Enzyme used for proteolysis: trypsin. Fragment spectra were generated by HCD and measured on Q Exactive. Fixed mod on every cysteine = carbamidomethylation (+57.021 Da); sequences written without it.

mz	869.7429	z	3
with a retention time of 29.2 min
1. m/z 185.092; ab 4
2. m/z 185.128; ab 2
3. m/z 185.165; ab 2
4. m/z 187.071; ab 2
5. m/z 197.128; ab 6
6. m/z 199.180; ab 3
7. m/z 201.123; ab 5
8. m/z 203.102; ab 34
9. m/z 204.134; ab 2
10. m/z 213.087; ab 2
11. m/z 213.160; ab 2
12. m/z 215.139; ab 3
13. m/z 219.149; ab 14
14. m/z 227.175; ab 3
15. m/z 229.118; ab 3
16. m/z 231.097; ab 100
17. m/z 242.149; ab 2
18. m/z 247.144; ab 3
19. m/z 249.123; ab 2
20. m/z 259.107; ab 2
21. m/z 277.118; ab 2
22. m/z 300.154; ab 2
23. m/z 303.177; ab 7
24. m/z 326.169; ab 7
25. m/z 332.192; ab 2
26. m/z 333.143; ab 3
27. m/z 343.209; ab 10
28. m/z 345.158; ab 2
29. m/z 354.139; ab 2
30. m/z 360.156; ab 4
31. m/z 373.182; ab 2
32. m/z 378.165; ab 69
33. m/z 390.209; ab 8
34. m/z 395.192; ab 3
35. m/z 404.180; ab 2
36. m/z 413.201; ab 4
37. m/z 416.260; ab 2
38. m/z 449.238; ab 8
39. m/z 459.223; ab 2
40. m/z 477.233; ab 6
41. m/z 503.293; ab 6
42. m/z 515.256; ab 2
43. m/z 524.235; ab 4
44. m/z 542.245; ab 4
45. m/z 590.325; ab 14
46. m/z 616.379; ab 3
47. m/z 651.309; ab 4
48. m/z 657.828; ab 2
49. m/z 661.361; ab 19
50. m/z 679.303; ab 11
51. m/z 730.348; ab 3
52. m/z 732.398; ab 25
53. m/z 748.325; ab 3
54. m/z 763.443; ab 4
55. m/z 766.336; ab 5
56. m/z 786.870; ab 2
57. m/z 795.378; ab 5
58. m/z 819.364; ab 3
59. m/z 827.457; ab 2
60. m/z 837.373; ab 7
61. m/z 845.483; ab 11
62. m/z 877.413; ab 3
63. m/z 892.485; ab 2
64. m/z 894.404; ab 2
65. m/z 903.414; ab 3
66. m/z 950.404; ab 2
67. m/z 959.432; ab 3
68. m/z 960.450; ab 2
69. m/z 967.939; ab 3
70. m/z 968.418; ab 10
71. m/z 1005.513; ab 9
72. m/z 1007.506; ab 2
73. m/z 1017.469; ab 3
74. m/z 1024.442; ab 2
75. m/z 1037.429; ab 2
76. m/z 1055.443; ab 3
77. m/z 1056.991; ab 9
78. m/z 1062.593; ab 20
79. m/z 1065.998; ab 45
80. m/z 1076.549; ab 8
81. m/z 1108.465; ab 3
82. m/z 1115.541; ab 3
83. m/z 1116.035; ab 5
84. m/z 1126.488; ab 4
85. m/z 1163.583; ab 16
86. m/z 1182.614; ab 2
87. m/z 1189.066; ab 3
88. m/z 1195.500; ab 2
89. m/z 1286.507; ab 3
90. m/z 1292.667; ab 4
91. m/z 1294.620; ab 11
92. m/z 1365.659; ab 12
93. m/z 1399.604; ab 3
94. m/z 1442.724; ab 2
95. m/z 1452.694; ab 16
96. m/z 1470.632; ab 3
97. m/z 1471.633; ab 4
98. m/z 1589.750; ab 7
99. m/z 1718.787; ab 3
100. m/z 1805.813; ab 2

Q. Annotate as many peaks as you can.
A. 185.128 [internal LA], 197.128 [internal VP], 201.123 [internal SL], 203.102 [a(2)], 213.087 [b(2)-H2O], 219.149 [internal FV-CO], 229.118 [internal VE], 231.097 [b(2)], 247.144 [internal FV], 249.123 [internal EF-CO], 259.107 [internal EF-H2O], 277.118 [internal EF], 303.177 [y(3)], 326.169 [internal PVE], 345.158 [internal ACL], 354.139 [internal SEH], 360.156 [b(3)-H2O], 373.182 [y(4)-NH3], 378.165 [b(3)], 390.209 [y(4)], 413.201 [internal PVES], 449.238 [a(4)], 459.223 [b(4)-H2O], 477.233 [b(4)], 503.293 [y(5)], 542.245 [internal PVESE], 590.325 [y(6)], 661.361 [y(7)], 679.303 [internal PVESEH], 732.398 [y(8)], 766.336 [b(14)^2], 786.870 [y(16)-NH3^2], 795.378 [y(16)^2], 845.483 [y(9)], 894.404 [y(18)-H2O^2], 903.414 [y(18)^2], 959.432 [y(19)-NH3^2], 967.939 [y(19)^2], 1005.513 [y(10)], 1017.469 [y(20)^2], 1056.991 [y(21)-H2O^2], 1065.998 [y(21)^2], 1076.549 [y(11)], 1115.541 [y(22)^2], 1116.035 [y(22)^2 iso1], 1163.583 [y(12)], 1189.066 [y(23)^2], 1294.620 [y(13)], 1365.659 [y(14)], 1452.694 [y(15)], 1589.750 [y(16)], 1718.787 [y(17)], 1805.813 [y(18)]

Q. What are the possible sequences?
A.
  TEFVPVESEHSAMSACLAASLSGAR (very strong)